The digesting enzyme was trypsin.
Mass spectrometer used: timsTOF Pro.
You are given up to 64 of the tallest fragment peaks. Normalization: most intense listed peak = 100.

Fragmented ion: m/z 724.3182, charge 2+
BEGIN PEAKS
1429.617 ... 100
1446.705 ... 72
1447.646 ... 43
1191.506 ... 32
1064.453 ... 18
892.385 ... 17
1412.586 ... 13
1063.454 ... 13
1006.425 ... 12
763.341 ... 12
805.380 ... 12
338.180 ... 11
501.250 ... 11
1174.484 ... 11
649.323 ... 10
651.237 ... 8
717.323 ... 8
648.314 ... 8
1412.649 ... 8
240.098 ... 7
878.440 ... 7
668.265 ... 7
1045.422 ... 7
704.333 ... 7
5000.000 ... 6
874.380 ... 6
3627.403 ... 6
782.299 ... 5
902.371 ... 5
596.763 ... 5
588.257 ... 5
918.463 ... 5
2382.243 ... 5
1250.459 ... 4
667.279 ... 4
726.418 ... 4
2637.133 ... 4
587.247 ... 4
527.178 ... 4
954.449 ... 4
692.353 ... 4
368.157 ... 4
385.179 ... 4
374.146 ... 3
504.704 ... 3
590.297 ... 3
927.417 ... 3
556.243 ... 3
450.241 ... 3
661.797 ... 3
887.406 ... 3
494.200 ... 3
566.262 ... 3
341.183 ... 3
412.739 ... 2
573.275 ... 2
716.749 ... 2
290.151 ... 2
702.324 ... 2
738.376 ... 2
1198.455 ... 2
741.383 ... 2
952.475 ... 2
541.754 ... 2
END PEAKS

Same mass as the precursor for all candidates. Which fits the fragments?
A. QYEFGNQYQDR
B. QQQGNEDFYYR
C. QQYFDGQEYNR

Answer: B
Match counts for b and y ions: 1 for A, 10 for B and 1 for C.

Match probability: 0.99
Peak assignments:
338.180 → y2
501.250 → y3
648.314 → y4
763.341 → y5
892.385 → y6
1006.425 → y7
1063.454 → y8
1191.506 → y9
385.179 → b3
556.243 → b5
874.380 → y6-H2O
1045.422 → y8-H2O
1174.484 → y9-NH3
587.247 → y9-H2O 2+
240.098 → b2-NH3
368.157 → b3-NH3
667.279 → b6-H2O
668.265 → b6-NH3
782.299 → b7-H2O
1064.453 → y8 M+1